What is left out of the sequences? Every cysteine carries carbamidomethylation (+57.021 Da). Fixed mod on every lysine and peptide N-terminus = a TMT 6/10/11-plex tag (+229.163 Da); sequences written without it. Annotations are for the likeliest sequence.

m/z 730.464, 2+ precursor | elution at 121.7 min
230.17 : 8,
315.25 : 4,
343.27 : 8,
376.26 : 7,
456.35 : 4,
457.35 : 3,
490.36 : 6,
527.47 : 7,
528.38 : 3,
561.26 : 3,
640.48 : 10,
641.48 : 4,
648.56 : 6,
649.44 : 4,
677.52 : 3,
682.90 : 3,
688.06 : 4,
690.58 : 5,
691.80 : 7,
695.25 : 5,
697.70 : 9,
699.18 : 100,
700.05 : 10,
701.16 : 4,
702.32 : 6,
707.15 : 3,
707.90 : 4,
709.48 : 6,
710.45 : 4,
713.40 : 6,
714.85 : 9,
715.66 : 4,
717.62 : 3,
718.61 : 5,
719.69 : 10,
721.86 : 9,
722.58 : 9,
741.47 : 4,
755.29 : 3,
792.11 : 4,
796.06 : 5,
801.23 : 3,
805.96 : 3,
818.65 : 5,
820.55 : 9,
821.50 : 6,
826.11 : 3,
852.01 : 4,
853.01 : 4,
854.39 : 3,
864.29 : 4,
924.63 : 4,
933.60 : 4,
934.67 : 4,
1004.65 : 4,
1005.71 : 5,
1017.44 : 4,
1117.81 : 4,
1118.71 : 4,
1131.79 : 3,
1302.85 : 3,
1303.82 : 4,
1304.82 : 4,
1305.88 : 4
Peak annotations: [(376.26, "y1+"), (490.36, "y2+"), (648.56, "y4+"), (820.55, "y6+"), (933.60, "y7+"), (1004.65, "y8+"), (1117.81, "y9+"), (343.27, "b1+"), (456.35, "b2+"), (527.47, "b3+"), (640.48, "b4+"), (741.47, "b5+"), (315.25, "a1+"), (721.86, "parent-H2O++"), (528.38, "b3+ isotope"), (641.48, "b4+ isotope"), (821.50, "y6+ isotope")]
Possible peptides:
1. LIALTASANK [0.99]
Matched intensity: 23%; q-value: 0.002; Residues the ladder does not order: S7-A8

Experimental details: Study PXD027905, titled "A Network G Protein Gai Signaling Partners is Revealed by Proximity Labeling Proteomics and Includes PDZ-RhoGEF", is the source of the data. In terms of species, the sample is from Homo sapiens. The protease used was trypsin. How were the spectra acquired? On Orbitrap Fusion, using CID. Fragments were measured at unit resolution, so match them within 0.5 m/z.